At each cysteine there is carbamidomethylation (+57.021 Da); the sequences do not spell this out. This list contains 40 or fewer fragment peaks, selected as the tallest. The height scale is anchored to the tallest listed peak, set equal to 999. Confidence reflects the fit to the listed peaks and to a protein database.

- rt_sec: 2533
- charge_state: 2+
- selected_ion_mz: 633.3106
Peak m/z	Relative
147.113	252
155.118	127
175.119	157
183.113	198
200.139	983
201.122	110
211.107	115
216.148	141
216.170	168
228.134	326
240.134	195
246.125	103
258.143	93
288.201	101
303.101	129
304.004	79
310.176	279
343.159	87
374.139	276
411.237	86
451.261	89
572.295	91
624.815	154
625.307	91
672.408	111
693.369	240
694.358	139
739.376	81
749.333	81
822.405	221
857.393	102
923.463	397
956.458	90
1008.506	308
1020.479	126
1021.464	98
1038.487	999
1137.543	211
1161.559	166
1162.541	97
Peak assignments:
| m/z | ion |
|---|---|
| 175.119 | y1 |
| 288.201 | y2 |
| 451.261 | y3 |
| 693.369 | y5 |
| 822.405 | y6 |
| 923.463 | y7 |
| 1038.487 | y8 |
| 228.134 | b2 |
| 343.159 | b3 |
| 1020.479 | y8-H2O |
| 1021.464 | y8-NH3 |
| 211.107 | b2-NH3 |
| 200.139 | a2 |
Proposed peptide: NLDTENQYLR [99%]
PTMs: none
Formula: C53H84N16O20
Monoisotopic mass: 1264.6048 Da
Backbone bonds with an ion: 7 of 9
Source protein: Cell cycle progression 1 (CCPG1, A0ABI0NTR9)
Residues: 337-346
Protein's organism: Bos taurus
Measured neutral mass: 1264.607 Da
Stretches of unproven order: N1-L2, N6-Q7

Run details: This one is from Bos taurus. Conditions of this sample: material: testes parenchyma. Digestion protease: trypsin. The fragmentation method was HCD, and the measurements were made on Q Exactive.